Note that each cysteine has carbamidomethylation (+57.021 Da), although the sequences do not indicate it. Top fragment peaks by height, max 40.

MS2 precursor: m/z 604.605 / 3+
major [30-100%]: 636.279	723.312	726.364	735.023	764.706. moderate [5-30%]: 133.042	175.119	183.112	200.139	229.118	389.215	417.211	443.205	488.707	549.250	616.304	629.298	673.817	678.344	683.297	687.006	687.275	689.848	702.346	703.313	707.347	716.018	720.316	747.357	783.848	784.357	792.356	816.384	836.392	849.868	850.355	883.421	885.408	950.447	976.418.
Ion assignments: 175.12 [y1], 389.22 [y3], 549.25 [y4], 636.28 [y5], 723.31 [y6], 836.39 [y7], 792.36 [y13²⁺], 849.87 [y14²⁺], 229.12 [b2], 702.35 [b6], 816.38 [b7], 976.42 [b8], 488.71 [b8²⁺], 783.85 [y13-NH3²⁺], 133.04 [Imm-C(cam)]
Call: LDSRTENCLSSCVDR
ID confidence: 99%
Mods: only the fixed ones
Formula: C69H118N24O29S2
Monoisotopic mass: 1810.7938 Da
Intensity explained: 48%
Bonds covered: 10 of 14
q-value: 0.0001
Protein: Mitochondrial import inner membrane translocase subunit Tim8 B (TIMM8B, Q9Y5J9)
Residues whose order the peaks leave open: S3-E6, V13-D14

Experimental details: Species of origin: Homo sapiens. Sample details: strain: HAP1; material: cells; genotype: ADO knockout, transfected with JUNB-FLAG plasmid; health: chronic myelogenous leukemia derived cell line; treatment: non-targeting control siRNA; dose: 25 nM siRNA; medium: IMDM; extract: JUNB-FLAG immunoprecipitation (Flag-Trap), Arg-C digest. The spectra come from Orbitrap Eclipse, and fragmentation was by HCD.